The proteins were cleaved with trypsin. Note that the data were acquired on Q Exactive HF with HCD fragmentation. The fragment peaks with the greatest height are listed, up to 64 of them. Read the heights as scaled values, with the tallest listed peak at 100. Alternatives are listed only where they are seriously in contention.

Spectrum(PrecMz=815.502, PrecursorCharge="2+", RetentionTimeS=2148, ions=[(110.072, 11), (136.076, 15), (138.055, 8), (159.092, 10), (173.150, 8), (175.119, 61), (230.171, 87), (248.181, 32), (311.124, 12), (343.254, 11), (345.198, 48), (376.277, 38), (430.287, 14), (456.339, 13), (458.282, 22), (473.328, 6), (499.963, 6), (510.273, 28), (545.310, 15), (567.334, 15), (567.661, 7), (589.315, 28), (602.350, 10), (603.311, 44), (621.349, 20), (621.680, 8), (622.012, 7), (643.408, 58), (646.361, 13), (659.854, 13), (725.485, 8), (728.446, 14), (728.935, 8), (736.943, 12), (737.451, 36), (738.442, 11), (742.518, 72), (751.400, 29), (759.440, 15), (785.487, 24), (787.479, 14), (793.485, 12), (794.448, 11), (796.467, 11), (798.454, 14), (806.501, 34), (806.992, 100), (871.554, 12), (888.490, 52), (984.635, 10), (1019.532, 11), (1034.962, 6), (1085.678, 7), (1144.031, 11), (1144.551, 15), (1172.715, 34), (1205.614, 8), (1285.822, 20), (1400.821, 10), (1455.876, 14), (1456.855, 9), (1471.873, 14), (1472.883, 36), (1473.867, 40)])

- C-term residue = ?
  Arginine, written R.

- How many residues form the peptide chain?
  Residue count: 10.

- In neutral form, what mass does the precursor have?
  The m/z less the proton mass (1.00728), all multiplied by 2, is 1628.989 Da.

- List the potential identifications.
  (tmt)-DISTLEPLK(tmt)R [confident, 99%]

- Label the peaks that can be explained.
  {"175.119": "y1", "742.518": "y4", "871.554": "y5", "984.635": "y6", "1085.678": "y7", "1172.715": "y8", "1285.822": "y9", "643.408": "y9^2", "345.198": "b1", "458.282": "b2", "545.310": "b3", "646.361": "b4", "759.440": "b5", "888.490": "b6", "1455.876": "b9", "728.446": "b9^2", "725.485": "y4-NH3", "430.287": "a2", "806.501": "precursor-H2O^2", "806.992": "precursor-NH3^2", "230.171": "tag ion"}

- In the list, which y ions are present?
  y1, y4, y5, y6, y7, y8 and y9.

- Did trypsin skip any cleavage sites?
  Missed sites: 1, after K9.

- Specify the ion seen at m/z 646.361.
  At m/z 646.361 the ion is b4, which denotes the first 4 residues (DIST), charge 1+.

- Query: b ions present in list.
  b1, b2, b3, b4, b5, b6 and b9.